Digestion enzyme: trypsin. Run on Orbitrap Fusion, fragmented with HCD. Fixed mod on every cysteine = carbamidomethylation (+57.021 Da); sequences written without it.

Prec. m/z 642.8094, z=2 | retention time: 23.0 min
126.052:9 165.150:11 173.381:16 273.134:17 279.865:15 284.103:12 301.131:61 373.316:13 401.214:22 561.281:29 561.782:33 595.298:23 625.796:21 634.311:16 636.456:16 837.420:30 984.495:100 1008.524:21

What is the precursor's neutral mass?
1283.604 Da, i.e. (m/z − 1.00728) × 2.

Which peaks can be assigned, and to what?
y3 401.214 | y5 595.298 | y7 837.420 | y8 984.495 | y9++ 561.281 | b2 301.131 | a2 273.134 | y9++ iso1 561.782

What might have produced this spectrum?
YHFELGHPER (prob. 99%)

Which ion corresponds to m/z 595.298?
The ion observed at m/z 595.298 is y5. It represents the last 5 residues (GHPER), charge 1+.

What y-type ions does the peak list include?
y3, y5, y7, y8 and y9.

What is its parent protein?
L-lysine--8-amino-7-oxononanoate transaminase (bioK2, A0A0D8FS89), residues 119 to 128.

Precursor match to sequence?
Referenced to the computed m/z of 642.8096, the error is -0.4 ppm.